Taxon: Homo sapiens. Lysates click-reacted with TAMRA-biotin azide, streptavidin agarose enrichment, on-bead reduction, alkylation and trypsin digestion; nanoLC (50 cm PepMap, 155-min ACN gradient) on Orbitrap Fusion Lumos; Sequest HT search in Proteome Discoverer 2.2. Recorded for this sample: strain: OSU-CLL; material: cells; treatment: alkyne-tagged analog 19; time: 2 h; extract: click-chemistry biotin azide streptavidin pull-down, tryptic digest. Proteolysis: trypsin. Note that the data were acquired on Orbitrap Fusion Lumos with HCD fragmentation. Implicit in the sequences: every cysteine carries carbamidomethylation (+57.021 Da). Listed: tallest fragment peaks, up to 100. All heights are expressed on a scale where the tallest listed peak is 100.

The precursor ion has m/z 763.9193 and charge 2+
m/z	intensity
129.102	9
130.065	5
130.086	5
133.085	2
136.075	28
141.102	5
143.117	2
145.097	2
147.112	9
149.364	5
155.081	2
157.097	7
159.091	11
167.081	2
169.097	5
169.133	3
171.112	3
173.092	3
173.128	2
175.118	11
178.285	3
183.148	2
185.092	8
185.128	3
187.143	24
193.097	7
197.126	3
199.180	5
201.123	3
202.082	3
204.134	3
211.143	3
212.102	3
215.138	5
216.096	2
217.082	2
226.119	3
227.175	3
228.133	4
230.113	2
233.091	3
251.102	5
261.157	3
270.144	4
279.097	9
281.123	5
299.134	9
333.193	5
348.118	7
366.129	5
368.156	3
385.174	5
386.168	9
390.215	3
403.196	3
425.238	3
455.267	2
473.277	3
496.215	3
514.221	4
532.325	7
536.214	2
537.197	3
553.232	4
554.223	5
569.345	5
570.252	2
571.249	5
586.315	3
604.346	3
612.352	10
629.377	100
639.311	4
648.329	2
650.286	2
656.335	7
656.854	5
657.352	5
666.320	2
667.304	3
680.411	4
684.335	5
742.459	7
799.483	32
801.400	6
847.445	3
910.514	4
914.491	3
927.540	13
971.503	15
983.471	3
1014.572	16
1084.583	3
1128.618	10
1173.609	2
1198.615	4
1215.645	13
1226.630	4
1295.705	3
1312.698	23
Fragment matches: y1 at 175.118, y4 at 532.325, y5 at 629.377, y6 at 742.459, y7 at 799.483, y8 at 927.540, y9 at 1014.572, y10 at 1128.618, y11 at 1215.645, y12 at 1312.698, y12^2 at 656.854, b2 at 215.138, y5-17 at 612.352, y8-17 at 910.514, y11-17 at 1198.615, b2-18 at 197.126, a2 at 187.143, internal GI-28 at 143.117, internal PS-28 at 157.097, internal PS-18 at 167.081, internal GI at 171.112, internal LP-28 at 183.148, internal PS at 185.092, internal SN at 202.082, internal LP at 211.143, internal SQ at 216.096, internal PSN-18 at 281.123, internal PSN at 299.134, internal PSNS at 386.168, internal IPPF at 455.267, internal PSNSQ at 514.221, internal PSNSQG at 571.249, y12^2 13C at 657.352
Best match: TLPSNSQGIPPFLR (0.99)
PTMs: none; Chemical formula: C69H111N19O20; Calculated mass: 1525.8253 Da; Precursor error: -0.8 ppm; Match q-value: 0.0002; Taxon: Homo sapiens; Residues whose order the peaks leave open: T1-L2, P11-L13